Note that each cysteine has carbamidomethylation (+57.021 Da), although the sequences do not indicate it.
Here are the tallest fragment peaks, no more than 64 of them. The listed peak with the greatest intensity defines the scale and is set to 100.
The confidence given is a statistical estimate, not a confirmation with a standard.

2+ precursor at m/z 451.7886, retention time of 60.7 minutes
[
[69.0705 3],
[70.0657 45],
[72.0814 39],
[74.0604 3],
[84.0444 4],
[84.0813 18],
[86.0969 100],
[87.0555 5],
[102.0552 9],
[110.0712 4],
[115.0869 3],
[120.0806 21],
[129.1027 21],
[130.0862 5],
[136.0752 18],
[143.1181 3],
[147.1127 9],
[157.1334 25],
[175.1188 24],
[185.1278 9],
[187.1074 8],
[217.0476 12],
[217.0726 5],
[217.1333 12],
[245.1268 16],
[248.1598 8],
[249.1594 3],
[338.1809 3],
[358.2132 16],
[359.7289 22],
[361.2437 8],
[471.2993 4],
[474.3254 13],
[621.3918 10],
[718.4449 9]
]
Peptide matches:
- IAPFILTK	0.99
Modifications: none | Chemical formula: C45H75N9O10 | Precursor mass error: -1.2 ppm | Explained intensity: 72% | Backbone bonds with an ion: 6 of 7 | Protein match: AzlD domain-containing protein (IGS65_005920, A0AAX1K0L1) | Location: 22-29 | Taxon: Streptococcus mutans
Peak labels:
70.0657,imm(P)
74.0604,imm(T)
84.0813,imm(K-NH3)
86.0969,imm(L/I)
120.0806,imm(F)
129.1027,y1-H2O
130.0862,y1-NH3
147.1127,y1
157.1334,a2
185.1278,b2
217.1333,int. PF-CO
245.1268,int. PF
248.1598,y2
358.2132,int. PFI
359.7289,y6++
361.2437,y3
474.3254,y4
621.3918,y5
718.4449,y6

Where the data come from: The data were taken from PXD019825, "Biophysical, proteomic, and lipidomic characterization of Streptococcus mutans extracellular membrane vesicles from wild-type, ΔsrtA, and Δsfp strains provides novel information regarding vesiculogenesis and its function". The sample comes from Streptococcus mutans serotype C. Recorded for this sample: material: cytoplasmic membrane; medium: Terleckyj defined medium; genotype: srtA deletion. The proteins were cleaved with trypsin. Measurements were performed with Q Exactive HF as the instrument.